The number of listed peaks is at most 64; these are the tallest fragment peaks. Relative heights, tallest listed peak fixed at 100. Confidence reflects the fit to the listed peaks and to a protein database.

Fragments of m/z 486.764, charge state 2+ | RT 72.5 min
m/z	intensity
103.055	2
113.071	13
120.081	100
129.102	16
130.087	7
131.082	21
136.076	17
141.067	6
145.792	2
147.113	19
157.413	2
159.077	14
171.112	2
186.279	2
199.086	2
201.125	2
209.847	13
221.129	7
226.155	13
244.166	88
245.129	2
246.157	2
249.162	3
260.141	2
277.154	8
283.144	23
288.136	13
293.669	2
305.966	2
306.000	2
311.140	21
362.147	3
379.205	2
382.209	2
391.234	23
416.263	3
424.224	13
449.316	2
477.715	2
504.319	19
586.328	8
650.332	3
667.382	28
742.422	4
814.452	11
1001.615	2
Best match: GTFYLFPK
Confidence: 99%
Formula: C50H69N9O11
Monoisotopic mass: 971.5117 Da
Cleavages seen: 6 of 7
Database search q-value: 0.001
Taxon: Clostridioides difficile
Neutral mass: 971.513 Da
Termini: one end was not made by the enzyme
Order not shown by the fragments: G1-T2
Ion assignments: 120.081: imm(F), 129.102: y1-H2O, 130.087: y1-NH3, 131.082: a2, 136.076: imm(Y), 141.067: b2-H2O, 147.113: y1, 159.077: b2, 226.155: y2-H2O, 244.166: y2, 245.129: int(FP), 249.162: int(YL-CO), 277.154: int(YL), 283.144: int(FY-CO), 288.136: b3-H2O, 311.140: int(FY), 391.234: y3, 424.224: int(FYL), 504.319: y4, 667.382: y5, 814.452: y6

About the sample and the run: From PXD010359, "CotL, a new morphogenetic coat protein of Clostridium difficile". The sample analysed here came from Clostridioides difficile 630. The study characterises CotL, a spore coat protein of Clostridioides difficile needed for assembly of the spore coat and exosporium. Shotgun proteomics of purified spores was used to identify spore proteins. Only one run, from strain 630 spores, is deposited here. Sample details: strain: 630; material: spores; extract: total spore proteins, urea 8 M. The digesting enzyme was trypsin. Acquisition details: instrument Q Exactive HF, fragmentation HCD.